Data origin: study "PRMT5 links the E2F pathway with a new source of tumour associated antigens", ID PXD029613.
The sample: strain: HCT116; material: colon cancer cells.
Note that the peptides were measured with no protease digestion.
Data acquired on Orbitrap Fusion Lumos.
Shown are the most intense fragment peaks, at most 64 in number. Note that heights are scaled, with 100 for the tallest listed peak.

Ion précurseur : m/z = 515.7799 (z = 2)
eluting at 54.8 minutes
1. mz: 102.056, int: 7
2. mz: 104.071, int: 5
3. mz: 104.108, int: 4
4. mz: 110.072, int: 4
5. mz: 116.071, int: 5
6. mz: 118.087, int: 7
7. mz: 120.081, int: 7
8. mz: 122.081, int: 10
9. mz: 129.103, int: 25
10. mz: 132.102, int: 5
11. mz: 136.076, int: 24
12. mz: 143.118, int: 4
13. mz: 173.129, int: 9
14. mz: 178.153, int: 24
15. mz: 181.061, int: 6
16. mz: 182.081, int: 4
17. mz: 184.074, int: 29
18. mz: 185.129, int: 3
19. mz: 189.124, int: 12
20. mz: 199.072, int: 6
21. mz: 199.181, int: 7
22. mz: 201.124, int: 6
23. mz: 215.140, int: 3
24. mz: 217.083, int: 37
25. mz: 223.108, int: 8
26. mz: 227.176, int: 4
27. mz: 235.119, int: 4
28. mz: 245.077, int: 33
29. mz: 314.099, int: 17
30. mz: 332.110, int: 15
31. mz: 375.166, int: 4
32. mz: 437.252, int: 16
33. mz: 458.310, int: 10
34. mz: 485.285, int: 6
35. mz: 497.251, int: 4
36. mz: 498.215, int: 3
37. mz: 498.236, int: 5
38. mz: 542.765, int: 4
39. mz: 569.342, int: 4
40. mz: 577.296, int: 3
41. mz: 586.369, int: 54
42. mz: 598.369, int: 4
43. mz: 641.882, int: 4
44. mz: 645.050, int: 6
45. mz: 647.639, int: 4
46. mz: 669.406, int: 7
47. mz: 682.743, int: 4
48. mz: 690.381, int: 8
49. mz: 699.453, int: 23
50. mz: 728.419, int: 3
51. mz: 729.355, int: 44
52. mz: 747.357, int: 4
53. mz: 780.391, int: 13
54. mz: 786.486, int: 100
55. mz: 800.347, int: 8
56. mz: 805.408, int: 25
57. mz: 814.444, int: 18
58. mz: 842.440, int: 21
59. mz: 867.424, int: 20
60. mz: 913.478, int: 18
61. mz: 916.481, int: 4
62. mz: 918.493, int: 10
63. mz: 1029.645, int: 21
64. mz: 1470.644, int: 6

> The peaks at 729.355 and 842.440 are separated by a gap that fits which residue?
gap=113.085; residue=leucine or isoleucine (L/I); residue mass=113.084

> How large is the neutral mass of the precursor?
The expression (m/z − 1.00728) × 2 evaluates to 1029.545 Da.

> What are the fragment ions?
imm. E = 102.056, y1 = 118.087, internal SI-CO = 173.129, internal IA = 185.129, y2 = 189.124, internal SI = 201.124, a2 = 217.083, b2 = 245.077, b3-H2O = 314.099, b3 = 332.110, y4 = 458.310, internal SIQR = 485.285, y5-NH3 = 569.342, y5 = 586.369, y6 = 699.453, b6 = 729.355, y7 = 786.486, a7 = 814.444, b7 = 842.440, b8 = 913.478

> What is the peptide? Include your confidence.
DESIQRIAV
Confidence: 0.99
Runners-up: none

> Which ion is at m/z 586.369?
At m/z 586.369: y5, corresponding to the last 5 residues (QRIAV), charge 1+.

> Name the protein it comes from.
Protein zer-1 homolog (ZER1, Q7Z7L7), residues 492 to 500.